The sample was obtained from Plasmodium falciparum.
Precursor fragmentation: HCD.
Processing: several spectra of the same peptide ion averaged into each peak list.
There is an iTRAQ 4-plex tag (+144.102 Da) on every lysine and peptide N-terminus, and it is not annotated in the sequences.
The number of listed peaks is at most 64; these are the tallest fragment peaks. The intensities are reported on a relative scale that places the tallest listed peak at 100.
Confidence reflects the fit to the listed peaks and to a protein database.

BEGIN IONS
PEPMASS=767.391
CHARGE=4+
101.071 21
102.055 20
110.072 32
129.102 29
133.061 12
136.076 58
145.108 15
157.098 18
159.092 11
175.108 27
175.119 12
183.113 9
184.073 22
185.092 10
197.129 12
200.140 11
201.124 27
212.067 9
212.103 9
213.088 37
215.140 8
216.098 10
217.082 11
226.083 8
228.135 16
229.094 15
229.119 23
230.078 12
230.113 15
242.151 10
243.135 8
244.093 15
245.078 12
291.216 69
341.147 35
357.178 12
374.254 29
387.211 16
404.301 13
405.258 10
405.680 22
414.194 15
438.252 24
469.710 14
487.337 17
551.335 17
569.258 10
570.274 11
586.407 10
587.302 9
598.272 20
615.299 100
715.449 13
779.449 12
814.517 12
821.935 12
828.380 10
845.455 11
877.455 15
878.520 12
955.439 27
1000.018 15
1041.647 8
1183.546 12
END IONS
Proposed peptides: {"GANNNPDQIDIQGDVEHNIVEVIM[Oxidation]K": "fairly confident"}
Modifications: oxidation on M24
Calculated monoisotopic mass: 3065.5331 Da
Cleavages seen: 11 of 24
Order taken from the database: G1-N3, P6-Q8, I11-Q12, G13-I19, E21-V22
Fragment ions:
b5: 615.299
y1: 291.216
internal-PDQ: 341.147
imm(H): 110.072
y2-CH4SO: 374.254
b8: 955.439
y2: 438.252
imm(Q): 101.071
imm(E): 102.055
b5-NH3: 598.272
y3: 551.335
y3-CH4SO: 487.337
b3: 387.211
cleaved tag: 145.108
y14-NH3²⁺: 877.455
internal-DIQG: 414.194
y16²⁺: 1000.018
y5-CH4SO: 715.449
internal-DQI: 357.178
y5: 779.449
y6-CH4SO: 814.517
y13²⁺: 821.935
y6: 878.520
b10: 1183.546
internal-PDQID: 569.258
y4-CH4SO: 586.407
a5: 587.302
y8-CH4SO: 1041.647